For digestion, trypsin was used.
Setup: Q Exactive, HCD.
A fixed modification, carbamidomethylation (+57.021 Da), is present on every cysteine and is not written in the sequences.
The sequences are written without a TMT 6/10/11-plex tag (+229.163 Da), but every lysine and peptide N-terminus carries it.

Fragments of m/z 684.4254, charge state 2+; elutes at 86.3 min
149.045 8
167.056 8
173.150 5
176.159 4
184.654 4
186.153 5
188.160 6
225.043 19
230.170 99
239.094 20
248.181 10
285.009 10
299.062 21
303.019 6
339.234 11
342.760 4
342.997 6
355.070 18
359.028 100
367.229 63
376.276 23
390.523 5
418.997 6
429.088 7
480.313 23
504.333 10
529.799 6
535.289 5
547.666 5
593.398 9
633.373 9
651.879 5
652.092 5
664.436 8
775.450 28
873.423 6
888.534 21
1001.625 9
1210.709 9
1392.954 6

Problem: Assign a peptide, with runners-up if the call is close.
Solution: HILAAEQK
Confidence in the match: 0.99
Competing matches: none

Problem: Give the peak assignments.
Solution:
y1: 376.276
y2: 504.333
y3: 633.373
y5: 775.450
y6: 888.534
y7: 1001.625
b1: 367.229
b2: 480.313
b3: 593.398
b4: 664.436
a1: 339.234
tag ion: 230.170

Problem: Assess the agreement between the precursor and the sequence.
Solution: The theoretical value, m/z 684.4242, yields a relative error of +1.8 ppm.

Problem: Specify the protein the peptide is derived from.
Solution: Exocyst complex component 5 (EXOC5, O00471), residues 549 to 556.